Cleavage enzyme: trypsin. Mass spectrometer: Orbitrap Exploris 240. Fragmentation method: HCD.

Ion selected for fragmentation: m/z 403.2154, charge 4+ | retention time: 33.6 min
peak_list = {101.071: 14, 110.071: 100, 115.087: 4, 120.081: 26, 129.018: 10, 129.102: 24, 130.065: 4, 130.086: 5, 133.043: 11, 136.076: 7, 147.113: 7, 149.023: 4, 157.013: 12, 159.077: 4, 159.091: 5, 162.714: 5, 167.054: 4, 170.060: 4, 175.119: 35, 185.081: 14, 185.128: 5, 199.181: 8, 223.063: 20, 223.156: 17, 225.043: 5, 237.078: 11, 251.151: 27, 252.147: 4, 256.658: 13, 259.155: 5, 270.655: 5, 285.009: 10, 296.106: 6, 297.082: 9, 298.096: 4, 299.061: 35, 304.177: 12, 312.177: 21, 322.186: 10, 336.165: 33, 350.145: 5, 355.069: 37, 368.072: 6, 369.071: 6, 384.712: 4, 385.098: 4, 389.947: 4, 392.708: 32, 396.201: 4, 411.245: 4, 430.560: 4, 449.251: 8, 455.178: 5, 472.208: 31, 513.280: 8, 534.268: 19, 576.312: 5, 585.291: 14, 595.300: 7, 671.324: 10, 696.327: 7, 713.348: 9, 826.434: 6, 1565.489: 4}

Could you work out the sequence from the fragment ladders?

From precursor m/z 403.2154 and charge 4+, the neutral mass comes to 1608.832 Da.

The y ions, taken from the C-terminus, build up from water plus a proton (19.018):
y1 175.119: +156.101 = R
y2 312.177: +137.058 = H
y3 472.208: +160.031 = C(+57.02)
y4 585.291: +113.083 = L/I
y5 713.348: +128.057 = Q
y6 826.434: +113.086 = L/I
Last y ion to whole peptide (MH+): 783.41 = a gap, not read here

b ladder as read from the N-terminus, with a proton (1.007) as the base:
b2 251.151: +250.144 = a gap that may be H + L/I (this step gives no order)
b3 322.186: +71.035 = A
b5 534.268: +212.082 = a gap that may be D + P (this step gives no order)
b6 671.324: +137.056 = H

Joining the ladders at b 671.324 and y 826.434: 113.09 = L/I

These steps get as far as <gap 250.144>A<gap 212.082>HLLQLC[+57.0215]HR, leaving the gaps open. Each L may be isoleucine.

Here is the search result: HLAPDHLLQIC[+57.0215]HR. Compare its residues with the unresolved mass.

- HL: calculated 250.143, observed 250.144
- PD: calculated 212.080, observed 212.082
Whole peptide: calculated 1608.831 Da, measured 1608.832.

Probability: 0.99
Annotated peaks: y_1 at 175.119 | y_2 at 312.177 | y_3 at 472.208 | y_4 at 585.291 | y_5 at 713.348 | y_6 at 826.434 | b_2 at 251.151 | b_3 at 322.186 | b_5 at 534.268 | b_6 at 671.324 | b_6(2+) at 336.165 | b_7(2+) at 392.708 | b_8(2+) at 449.251 | b_9(2+) at 513.280 | y_3-NH3 at 455.178 | y_5-NH3 at 696.327 | b_3-H2O at 304.177 | a_2 at 223.156 | internal-LA at 185.128 | internal-C[+57.0215]H at 298.096 | internal-PDH at 350.145 | internal-PDHLL at 576.312 | Q immonium at 101.071 | H immonium at 110.071 | C(cam) immonium at 133.043